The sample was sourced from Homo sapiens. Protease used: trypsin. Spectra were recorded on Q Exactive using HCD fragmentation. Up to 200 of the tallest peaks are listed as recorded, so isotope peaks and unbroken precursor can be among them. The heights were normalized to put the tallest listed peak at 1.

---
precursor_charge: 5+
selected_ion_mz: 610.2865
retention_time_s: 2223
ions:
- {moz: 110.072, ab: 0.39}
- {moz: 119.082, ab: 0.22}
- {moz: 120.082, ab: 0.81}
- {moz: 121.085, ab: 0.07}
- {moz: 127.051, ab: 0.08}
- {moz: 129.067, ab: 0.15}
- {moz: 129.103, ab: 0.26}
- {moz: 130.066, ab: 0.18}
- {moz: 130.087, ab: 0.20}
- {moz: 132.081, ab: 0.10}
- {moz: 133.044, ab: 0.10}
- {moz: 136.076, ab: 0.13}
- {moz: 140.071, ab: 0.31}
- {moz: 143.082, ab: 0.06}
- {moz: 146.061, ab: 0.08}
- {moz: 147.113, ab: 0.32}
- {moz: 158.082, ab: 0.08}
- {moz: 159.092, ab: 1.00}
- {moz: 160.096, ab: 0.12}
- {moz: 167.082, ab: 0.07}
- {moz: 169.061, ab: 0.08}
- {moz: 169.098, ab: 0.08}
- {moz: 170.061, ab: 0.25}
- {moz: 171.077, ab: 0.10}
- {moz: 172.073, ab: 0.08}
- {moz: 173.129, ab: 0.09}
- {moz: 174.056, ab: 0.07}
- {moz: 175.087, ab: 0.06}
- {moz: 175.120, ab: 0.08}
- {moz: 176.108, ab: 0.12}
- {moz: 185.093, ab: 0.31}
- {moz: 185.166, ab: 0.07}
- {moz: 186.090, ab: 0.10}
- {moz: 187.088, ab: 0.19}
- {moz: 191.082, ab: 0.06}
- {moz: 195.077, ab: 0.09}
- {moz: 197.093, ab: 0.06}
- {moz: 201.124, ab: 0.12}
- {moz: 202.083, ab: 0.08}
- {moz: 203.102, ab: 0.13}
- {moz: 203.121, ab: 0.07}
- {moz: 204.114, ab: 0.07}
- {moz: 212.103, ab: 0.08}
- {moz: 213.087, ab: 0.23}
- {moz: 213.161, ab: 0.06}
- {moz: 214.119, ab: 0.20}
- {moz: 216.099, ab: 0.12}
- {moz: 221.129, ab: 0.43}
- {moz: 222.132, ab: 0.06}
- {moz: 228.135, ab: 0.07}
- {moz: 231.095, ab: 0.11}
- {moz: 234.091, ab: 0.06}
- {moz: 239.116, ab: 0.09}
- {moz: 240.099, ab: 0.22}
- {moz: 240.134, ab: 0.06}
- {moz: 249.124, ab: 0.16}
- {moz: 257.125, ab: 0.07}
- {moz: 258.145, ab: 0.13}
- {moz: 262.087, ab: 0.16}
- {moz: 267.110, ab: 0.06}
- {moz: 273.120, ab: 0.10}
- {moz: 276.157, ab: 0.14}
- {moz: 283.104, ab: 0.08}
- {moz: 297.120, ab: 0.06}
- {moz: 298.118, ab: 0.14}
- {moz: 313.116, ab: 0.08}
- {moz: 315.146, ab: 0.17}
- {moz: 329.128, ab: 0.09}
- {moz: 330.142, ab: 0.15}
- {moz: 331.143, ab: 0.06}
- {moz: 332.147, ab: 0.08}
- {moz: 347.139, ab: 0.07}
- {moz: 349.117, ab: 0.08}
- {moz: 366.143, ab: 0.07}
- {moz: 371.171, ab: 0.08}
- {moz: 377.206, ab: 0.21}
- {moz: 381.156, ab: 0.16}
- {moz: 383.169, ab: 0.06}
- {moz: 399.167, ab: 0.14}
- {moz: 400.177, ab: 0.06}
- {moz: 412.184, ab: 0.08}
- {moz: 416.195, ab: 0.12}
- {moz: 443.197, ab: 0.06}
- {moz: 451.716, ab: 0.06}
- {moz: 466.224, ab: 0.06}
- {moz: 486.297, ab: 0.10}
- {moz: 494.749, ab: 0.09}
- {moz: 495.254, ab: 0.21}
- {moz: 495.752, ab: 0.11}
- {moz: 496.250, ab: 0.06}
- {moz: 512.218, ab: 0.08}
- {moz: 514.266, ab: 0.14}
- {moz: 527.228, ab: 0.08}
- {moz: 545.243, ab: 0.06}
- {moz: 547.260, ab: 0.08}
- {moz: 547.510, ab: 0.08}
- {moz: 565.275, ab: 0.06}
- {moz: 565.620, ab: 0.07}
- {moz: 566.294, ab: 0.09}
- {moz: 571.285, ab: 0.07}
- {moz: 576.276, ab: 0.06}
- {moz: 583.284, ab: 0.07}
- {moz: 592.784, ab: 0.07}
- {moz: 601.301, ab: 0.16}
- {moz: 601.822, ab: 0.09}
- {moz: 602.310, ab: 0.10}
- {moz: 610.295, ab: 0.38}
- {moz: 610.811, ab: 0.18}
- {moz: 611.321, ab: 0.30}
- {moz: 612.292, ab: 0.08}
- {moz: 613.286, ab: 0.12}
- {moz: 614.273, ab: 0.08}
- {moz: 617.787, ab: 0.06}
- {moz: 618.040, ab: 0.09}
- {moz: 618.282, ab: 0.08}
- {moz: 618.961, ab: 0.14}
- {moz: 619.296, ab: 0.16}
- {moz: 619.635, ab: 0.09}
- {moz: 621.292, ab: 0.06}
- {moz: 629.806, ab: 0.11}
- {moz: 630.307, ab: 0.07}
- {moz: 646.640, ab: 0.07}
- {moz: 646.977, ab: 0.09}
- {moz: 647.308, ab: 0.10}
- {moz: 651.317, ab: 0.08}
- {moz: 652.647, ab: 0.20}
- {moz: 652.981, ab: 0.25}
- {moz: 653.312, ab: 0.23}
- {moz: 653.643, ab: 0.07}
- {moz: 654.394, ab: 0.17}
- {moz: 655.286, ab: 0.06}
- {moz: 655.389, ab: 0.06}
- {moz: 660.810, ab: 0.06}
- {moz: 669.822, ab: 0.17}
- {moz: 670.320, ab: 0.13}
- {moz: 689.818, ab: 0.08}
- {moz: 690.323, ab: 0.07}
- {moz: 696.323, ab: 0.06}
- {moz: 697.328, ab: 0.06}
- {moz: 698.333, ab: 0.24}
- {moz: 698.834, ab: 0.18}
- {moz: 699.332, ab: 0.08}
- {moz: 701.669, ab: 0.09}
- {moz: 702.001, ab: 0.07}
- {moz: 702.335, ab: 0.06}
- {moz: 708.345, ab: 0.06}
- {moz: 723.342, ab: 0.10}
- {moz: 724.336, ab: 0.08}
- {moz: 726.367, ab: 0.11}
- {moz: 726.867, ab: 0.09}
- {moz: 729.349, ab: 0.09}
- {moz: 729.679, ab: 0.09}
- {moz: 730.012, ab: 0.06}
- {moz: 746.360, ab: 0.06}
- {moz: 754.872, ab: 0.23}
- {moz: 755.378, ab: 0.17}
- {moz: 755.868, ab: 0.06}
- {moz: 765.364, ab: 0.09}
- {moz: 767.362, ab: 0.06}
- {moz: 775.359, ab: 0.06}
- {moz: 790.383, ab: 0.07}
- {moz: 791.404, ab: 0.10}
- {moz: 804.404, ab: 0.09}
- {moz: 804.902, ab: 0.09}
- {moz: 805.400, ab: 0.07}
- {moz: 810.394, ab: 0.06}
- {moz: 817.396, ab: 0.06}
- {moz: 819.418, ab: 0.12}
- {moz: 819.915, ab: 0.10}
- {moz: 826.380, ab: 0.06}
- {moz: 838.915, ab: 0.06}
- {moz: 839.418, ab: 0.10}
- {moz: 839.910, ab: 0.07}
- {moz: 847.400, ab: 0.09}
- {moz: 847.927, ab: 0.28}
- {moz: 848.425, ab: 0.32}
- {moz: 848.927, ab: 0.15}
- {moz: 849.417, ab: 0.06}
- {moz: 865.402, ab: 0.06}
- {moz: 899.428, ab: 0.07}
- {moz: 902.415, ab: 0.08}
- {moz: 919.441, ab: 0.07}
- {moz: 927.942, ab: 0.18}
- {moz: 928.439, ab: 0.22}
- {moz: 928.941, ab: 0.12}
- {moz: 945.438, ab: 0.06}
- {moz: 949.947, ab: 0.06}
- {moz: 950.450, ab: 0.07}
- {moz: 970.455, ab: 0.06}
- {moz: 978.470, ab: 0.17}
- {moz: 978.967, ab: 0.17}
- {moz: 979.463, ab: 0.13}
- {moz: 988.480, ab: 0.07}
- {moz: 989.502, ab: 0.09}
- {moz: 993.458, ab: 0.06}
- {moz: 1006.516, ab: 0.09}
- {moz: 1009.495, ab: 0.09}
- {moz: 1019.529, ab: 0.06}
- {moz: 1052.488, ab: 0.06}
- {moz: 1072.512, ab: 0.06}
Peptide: ETWQQGNTFTC(+57.02)SVLHE(+57.02)GLHNHHTEK (confidence 30%) / ETWQQGNTFTC(+57.02)SVLH(+57.02)EGLHNHHTEK (confidence 20%) / ETWQQGNTFTC(+57.02)SVLHEGLH(+57.02)NHHTEK (confidence 20%)
Too few site-determining ions to place the modification firmly.
Observed mass: 3046.396 Da
Fragment matches under the best match: Imm-H at 110.07; Imm-F at 120.08; Imm-F M+1 at 121.09; y1-H2O at 129.10; y2-NH3²⁺ at 130.07; y1-NH3 at 130.09; Imm-C(cam) at 133.04; y1 at 147.11; Imm-W at 159.09; Imm-W M+1 at 160.10; internal GN at 172.07; internal VL-CO at 185.17; internal QG at 186.09; a2 at 203.10; b2-H2O at 213.09; internal VL at 213.16; internal NT at 216.10; b2 at 231.10; internal TC(+57.02)-CO at 234.09; internal HT at 239.12; y4-NH3²⁺ at 249.12; internal QQ at 257.13; y2-H2O at 258.15; internal TC(+57.02) at 262.09; internal GNT at 273.12; y2 at 276.16; internal WQ at 315.15; internal C(+57.02)SV-H2O at 329.13; internal C(+57.02)SV at 347.14; internal TC(+57.02)S at 349.12; y3 at 377.21; internal HE(+57.02)G at 381.16; b3-H2O at 399.17; internal TWQ at 416.20; y7-NH3²⁺ at 443.20; y7²⁺ at 451.72; y4-H2O at 496.25; y4 at 514.27; b4-H2O at 527.23; b4 at 545.24; y14³⁺ at 565.62; y15³⁺ at 618.96; y15³⁺ M+1 at 619.30; y15³⁺ M+2 at 619.64; y10-NH3²⁺ at 621.29; y10²⁺ at 629.81; y10²⁺ M+1 at 630.31; y5 at 651.32; y16³⁺ at 652.65; y16³⁺ M+1 at 652.98; y16³⁺ M+2 at 653.31; y16³⁺ M+3 at 653.64; b5-H2O at 655.29; y11-NH3²⁺ at 689.82; y11-NH3²⁺ M+1 at 690.32; y11²⁺ at 698.33; y11²⁺ M+1 at 698.83; y11²⁺ M+2 at 699.33; y17³⁺ at 701.67; y17³⁺ M+1 at 702.00; y17³⁺ M+2 at 702.34; y12-NH3²⁺ at 746.36; y12²⁺ at 754.87; y12²⁺ M+1 at 755.38; y6 at 765.36; y13²⁺ at 804.40; y13²⁺ M+1 at 804.90; y13²⁺ M+2 at 805.40; y14-H2O²⁺ at 838.92; y14-NH3²⁺ at 839.42; y14²⁺ at 847.93; y14²⁺ M+1 at 848.43; y14²⁺ M+2 at 848.93; y7 at 902.42; y15-NH3²⁺ at 919.44; y15²⁺ at 927.94; y15²⁺ M+1 at 928.44; y15²⁺ M+2 at 928.94; y16²⁺ at 978.47; y16²⁺ M+1 at 978.97; y16²⁺ M+2 at 979.46